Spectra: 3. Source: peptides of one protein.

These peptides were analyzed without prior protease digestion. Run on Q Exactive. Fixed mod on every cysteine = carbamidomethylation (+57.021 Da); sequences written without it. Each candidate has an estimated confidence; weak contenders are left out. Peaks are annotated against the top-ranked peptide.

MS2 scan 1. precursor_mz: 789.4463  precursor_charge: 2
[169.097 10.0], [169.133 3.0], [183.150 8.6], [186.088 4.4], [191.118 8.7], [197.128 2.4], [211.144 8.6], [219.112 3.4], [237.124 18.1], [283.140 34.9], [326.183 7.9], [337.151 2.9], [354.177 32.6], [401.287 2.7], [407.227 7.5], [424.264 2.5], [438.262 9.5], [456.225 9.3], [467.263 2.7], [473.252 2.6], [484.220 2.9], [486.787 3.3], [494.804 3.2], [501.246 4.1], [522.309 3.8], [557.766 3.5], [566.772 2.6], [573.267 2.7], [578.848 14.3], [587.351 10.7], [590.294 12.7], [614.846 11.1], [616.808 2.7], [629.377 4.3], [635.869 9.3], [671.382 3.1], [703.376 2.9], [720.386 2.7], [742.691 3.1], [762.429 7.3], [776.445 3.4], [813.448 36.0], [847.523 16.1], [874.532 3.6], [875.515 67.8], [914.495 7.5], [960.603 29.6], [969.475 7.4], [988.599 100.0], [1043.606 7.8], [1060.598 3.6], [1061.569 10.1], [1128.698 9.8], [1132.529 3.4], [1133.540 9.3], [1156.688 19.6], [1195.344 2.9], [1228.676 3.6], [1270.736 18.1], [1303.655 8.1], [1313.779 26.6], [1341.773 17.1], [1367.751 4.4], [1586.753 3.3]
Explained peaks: 169.10 internal PA | 169.13 internal PV-CO | 183.15 a2 | 186.09 internal AN | 197.13 internal PV | 211.14 b2 | 219.11 y2-H2O | 237.12 y2 | 283.14 internal PAN | 354.18 internal PANA | 438.26 b7++ | 494.80 b8++ | 501.25 internal PANAF | 573.27 y6-NH3 | 578.85 b10++ | 590.29 y6 | 629.38 b5 | 635.87 b11++ | 671.38 b12++ | 703.38 y7 | 762.43 internal PVYRFV | 776.45 b6 | 847.52 a7 | 875.52 b7 | 960.60 a8 | 988.60 b8 | 1128.70 a10 | 1156.69 b10 | 1270.74 b11 | 1313.78 a12 | 1341.77 b12 | 1367.75 y12
Top hit: IPVYRFVLPANAFA 99%

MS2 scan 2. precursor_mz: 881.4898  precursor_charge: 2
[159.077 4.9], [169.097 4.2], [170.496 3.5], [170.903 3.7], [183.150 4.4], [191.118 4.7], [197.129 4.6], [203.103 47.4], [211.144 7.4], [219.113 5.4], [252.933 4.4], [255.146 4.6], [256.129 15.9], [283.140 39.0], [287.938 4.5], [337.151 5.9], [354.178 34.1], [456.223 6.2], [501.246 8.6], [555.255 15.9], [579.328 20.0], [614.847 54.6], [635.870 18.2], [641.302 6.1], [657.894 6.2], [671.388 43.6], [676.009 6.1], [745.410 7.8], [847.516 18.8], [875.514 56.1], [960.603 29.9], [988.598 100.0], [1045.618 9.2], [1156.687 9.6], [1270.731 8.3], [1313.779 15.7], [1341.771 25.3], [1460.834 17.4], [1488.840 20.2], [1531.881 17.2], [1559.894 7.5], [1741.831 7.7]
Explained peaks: 159.08 internal AS | 169.10 internal PA | 183.15 a2 | 191.12 internal AF-CO | 197.13 internal PV | 203.10 y2 | 211.14 b2 | 219.11 internal AF | 256.13 y3-H2O | 283.14 internal PAN | 354.18 internal PANA | 501.25 internal PANAF | 635.87 b11++ | 671.39 b12++ | 847.52 a7 | 875.51 b7 | 960.60 a8 | 988.60 b8 | 1156.69 b10 | 1270.73 b11 | 1313.78 a12 | 1341.77 b12 | 1460.83 a13 | 1488.84 b13
Top hit: IPVYRFVLPANAFASP 99%

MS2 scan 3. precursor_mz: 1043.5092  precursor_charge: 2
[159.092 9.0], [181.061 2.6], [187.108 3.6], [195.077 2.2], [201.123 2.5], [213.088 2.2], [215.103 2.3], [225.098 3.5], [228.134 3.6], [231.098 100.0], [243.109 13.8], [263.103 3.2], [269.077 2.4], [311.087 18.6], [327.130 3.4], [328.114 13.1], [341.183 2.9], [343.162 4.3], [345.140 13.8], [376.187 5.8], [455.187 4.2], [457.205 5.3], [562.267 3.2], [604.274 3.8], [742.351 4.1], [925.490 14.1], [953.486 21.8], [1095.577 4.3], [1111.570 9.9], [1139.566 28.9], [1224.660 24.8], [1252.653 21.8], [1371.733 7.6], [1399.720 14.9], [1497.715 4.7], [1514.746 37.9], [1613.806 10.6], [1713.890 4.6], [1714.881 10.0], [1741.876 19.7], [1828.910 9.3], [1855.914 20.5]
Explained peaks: 159.09 imm(W) | 187.11 internal DV-CO | 201.12 internal TV | 213.09 y2-H2O | 215.10 internal DV | 228.13 internal VQ | 231.10 y2 | 243.11 internal QN | 263.10 internal FD | 327.13 y3-H2O | 328.11 y3-NH3 | 341.18 b4-H2O | 343.16 internal DVQ | 345.14 y3 | 376.19 internal IFD | 455.19 y4-H2O | 457.21 internal DVQN | 562.27 internal WIFD | 925.49 a8 | 953.49 b8 | 1111.57 a9 | 1139.57 b9 | 1224.66 a10 | 1252.65 b10 | 1371.73 a11 | 1399.72 b11 | 1497.72 b12-NH3 | 1514.75 b12 | 1613.81 b13 | 1713.89 a14 | 1741.88 b14 | 1855.91 b15
Top hit: GTTVYRQFWIFDVQNPD 99%

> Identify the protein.
Platelet glycoprotein 4 (Cd36, Q08857, Mus musculus).

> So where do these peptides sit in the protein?
GTTVYRQFWIFDVQNPD (58-74), IPVYRFVLPANAFA (288-301), IPVYRFVLPANAFASP (288-303).

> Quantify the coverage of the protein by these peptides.
Sequence coverage: 33/472 residues, 7%.